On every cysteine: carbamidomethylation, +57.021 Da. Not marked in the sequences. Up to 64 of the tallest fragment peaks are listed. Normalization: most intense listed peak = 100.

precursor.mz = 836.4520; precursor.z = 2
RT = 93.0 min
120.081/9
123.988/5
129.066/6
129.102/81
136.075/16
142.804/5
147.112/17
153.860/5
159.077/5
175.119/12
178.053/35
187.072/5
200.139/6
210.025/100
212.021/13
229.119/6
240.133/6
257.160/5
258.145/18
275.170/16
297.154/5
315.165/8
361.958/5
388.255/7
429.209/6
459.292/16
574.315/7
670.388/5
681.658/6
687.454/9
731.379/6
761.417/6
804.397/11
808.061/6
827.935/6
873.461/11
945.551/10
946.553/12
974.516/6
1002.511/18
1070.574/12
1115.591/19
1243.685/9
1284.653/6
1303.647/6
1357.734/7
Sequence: DAKNKLEGLEDALQK
Assignment confidence: 0.99
Other candidates: -
Modified residues: none
Theoretical neutral mass: 1670.8839 Da
Precursor mass error: +3.3 ppm
Matched intensity: 46%
Bond coverage: 11 of 14
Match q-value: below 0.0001
Stretches of unproven order: D1-A2, G8-E10
Ions assigned:
- 129.102: y1-H2O
- 1115.591: y10
- 1002.511: y9
- 258.145: y2-NH3
- 147.112: y1
- 275.170: y2
- 459.292: y4
- 873.461: y8
- 1243.685: y11
- 315.165: b3
- 1357.734: y12
- 574.315: y5
- 388.255: y3
- 827.935: precursor-NH3^2
- 1284.653: b12
- 429.209: b4
- 670.388: b6
- 159.077: a2
- 297.154: b3-H2O
- 187.072: b2
- 257.160: y2-H2O

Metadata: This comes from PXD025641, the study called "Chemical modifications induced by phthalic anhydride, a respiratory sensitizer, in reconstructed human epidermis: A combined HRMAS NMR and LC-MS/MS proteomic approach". This sample is of Homo sapiens origin. Conditions of this sample: material: reconstructed human epidermis; treatment: phthalic anhydride (13C). Enzymatic digestion was performed using trypsin. The mass spectrometer was Q Exactive HF.